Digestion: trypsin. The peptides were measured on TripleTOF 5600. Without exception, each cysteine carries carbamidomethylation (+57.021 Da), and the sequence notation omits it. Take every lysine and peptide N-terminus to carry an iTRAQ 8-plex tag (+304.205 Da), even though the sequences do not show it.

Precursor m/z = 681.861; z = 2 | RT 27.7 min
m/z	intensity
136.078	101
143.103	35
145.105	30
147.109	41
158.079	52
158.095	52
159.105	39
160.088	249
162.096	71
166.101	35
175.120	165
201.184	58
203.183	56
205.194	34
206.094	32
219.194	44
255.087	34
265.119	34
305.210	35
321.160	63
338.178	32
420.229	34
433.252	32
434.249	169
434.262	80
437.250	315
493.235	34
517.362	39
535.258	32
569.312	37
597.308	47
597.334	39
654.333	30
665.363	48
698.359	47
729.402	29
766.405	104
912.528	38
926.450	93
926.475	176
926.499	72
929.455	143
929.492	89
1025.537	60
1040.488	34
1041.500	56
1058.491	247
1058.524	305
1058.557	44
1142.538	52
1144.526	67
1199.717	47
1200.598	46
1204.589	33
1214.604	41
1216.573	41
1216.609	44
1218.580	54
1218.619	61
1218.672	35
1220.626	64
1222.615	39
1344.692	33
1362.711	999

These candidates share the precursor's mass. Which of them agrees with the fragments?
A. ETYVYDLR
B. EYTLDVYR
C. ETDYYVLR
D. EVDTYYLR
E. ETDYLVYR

B, EYTLDVYR. How many b and y ions match? 5 for A, 11 for B, 3 for C, 3 for D and 7 for E.

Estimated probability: 0.99
Fragment annotation:
ion	m/z
y1+	175.120
y2+	338.178
y3+	437.250
y5+	665.363
y6+	766.405
y7+	929.455
b1+	434.249
b2+	597.308
b3+	698.359
b5+	926.475
b6+	1025.537
y1-NH3+	158.095
y2-NH3+	321.160
y3-NH3+	420.229
y4-NH3+	535.258
a2+	569.312
p+	1362.711
imm. Y	136.078
whole tag	305.210